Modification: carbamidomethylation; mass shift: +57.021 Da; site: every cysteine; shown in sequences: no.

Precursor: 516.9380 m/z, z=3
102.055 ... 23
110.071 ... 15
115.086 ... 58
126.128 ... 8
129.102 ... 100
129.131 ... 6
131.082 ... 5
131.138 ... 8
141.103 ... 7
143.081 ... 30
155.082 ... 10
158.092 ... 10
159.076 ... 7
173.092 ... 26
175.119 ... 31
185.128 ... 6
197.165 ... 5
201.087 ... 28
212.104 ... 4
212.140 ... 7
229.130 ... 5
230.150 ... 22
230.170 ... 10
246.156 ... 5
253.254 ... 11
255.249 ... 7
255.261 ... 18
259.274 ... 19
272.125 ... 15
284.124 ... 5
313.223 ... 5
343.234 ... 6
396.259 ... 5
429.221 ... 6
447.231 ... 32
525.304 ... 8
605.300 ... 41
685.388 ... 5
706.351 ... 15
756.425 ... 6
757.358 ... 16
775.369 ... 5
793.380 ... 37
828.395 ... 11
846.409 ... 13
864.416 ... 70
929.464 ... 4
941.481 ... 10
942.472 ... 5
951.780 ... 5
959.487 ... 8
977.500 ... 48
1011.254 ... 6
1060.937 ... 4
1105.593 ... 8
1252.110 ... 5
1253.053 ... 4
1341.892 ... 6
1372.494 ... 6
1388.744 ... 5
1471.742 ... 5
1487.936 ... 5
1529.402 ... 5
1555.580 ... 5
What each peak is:
- y9, 864.416
- a2, 115.086
- y10, 977.500
- y6, 605.300
- y8, 793.380
- y4, 447.231
- y1, 175.119
- b2, 143.081
- int AE, 201.087
- int AT, 173.092
- imm(E), 102.055
- int TK, 230.150
- b3, 272.125
- y7, 706.351
- y9-H2O, 846.409
- y1-NH3, 158.092
- int AT-H2O, 155.082
- y10-H2O, 959.487
- y11, 1105.593
- int TK-H2O, 212.140
- int AS, 159.076
- int TKL, 343.234
- int LA, 185.128
- y4-H2O, 429.221
- b8, 756.425
- int AS-CO, 131.082
- y8-H2O, 775.369
- y2-NH3, 229.130
- b7, 685.388
- int KLA, 313.223
- y2, 246.156
Top candidate: AAEATKLASTSASNAR 0.99
Modified residues: none; Formula: C62H109N21O25; Calculated mass: 1547.7903 Da; Error: +1.2 ppm; Intensity explained: 63%; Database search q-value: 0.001; Taxon: Mytilus galloprovincialis; Measured neutral mass: 1547.792 Da; Residues the ladder does not order: A4-T5, S11-A12, S13-N14

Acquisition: Organism of origin: Mytilus galloprovincialis. Recorded for this sample: run type: fraction series; material: hemocytes; tmt mix: 5 control and 5 Vibrio splendidus infected pools; fraction: high pH fraction 1. Proteolysis was carried out with trypsin. Recorded on LTQ Orbitrap Elite.